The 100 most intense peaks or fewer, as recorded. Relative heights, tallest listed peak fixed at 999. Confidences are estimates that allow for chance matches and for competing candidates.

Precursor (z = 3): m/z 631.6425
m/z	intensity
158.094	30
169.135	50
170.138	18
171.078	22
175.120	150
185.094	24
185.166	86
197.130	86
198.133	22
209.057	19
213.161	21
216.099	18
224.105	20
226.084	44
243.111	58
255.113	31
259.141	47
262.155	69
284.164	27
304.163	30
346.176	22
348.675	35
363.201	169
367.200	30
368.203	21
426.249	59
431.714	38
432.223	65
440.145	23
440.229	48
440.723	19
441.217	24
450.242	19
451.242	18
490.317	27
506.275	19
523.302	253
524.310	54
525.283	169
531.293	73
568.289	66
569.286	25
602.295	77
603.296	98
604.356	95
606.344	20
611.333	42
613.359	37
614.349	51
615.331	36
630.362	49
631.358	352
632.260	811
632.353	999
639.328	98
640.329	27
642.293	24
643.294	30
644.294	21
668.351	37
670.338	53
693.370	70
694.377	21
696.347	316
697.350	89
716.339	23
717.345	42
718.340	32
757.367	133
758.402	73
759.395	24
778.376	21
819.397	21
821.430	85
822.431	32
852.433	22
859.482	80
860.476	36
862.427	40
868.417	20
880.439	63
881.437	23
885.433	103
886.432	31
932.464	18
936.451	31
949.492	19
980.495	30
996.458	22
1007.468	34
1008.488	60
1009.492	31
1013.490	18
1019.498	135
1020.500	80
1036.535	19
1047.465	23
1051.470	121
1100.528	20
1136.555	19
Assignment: RPGEQAGPSQQSM(ox)PPGPR, probability 0.99
Molecular formula: C77H125N27O27S
Protein match: Piwi-like protein Siwi (Siwi, A8D8P8)
Residues: 27-44
Neutral mass: 1891.906 Da
Order taken from the database: R1-E4, P15-P17
Interpreted peaks: 158.09: y1-NH3, 175.12: y1, 185.09: int. PS, 216.10: int. SQ, 262.16: y5++, 348.68: b7++, 426.25: y4, 431.71: b9-H2O++, 440.23: b4, 440.72: b9++, 506.28: y5-NH3, 523.30: y5, 524.31: y5 M+1, 568.29: b5, 603.30: b12-H2O++, 606.34: y6-CH4SO, 611.33: a6, 639.33: b6, 640.33: b6 M+1, 668.35: a7, 670.34: y6, 693.37: y7-CH4SO, 694.38: y7-CH4SO M+1, 696.35: b7, 697.35: b7 M+1, 757.37: y7, 821.43: y8-CH4SO, 822.43: y8-CH4SO M+1, 852.43: a9, 862.43: b9-H2O, 880.44: b9, 881.44: b9 M+1, 885.43: y8, 886.43: y8 M+1, 949.49: y9-CH4SO, 980.50: a10, 996.46: y9-NH3, 1008.49: b10, 1009.49: b10 M+1, 1013.49: y9, 1100.53: y10, 1136.56: b11

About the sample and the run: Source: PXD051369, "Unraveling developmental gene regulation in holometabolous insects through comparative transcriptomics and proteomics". In terms of species, the sample is from Bombyx mori. Recorded for this sample: material: whole animal; time: egg, freshly laid (white); stage: egg. The proteins had been digested by trypsin. Fragmentation was carried out by HCD, with Orbitrap Exploris 480 as the instrument.